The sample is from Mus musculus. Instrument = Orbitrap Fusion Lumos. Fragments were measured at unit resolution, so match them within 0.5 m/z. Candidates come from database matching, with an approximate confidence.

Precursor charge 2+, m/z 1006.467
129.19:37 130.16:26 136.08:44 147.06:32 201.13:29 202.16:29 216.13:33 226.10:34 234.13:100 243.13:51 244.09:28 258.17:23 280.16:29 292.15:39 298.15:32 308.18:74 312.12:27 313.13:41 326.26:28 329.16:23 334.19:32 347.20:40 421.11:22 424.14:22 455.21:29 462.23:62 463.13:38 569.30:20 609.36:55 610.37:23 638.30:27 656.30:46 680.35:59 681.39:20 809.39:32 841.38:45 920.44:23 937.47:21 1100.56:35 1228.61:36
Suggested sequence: [Ammonia-loss]-QTIENSQGAYQEAFDISK, 0.99
Formula: C87H130N22O33
Calculated monoisotopic mass: 2010.9171 Da
From protein: 14-3-3 protein theta (Ywhaq, P68254)
Position in protein: 140-157
Order not fixed by the main ion series: Q1-I3
Explained peaks:
y1-H2O 129.19
immonium Y 136.08
y1 147.06
y2-H2O 216.13
y2 234.13
a3 298.15
b3-H2O 308.18
b3 326.26
y3-H2O 329.16
y3 347.20
b4 455.21
y4 462.23
b5 569.30
y5 609.36
y5 isotope 610.37
b6-H2O 638.30
b6 656.30
y6 680.35
y6 isotope 681.39
y7 809.39
b8 841.38
y8-NH3 920.44
y8 937.47
y9 1100.56
y11 1228.61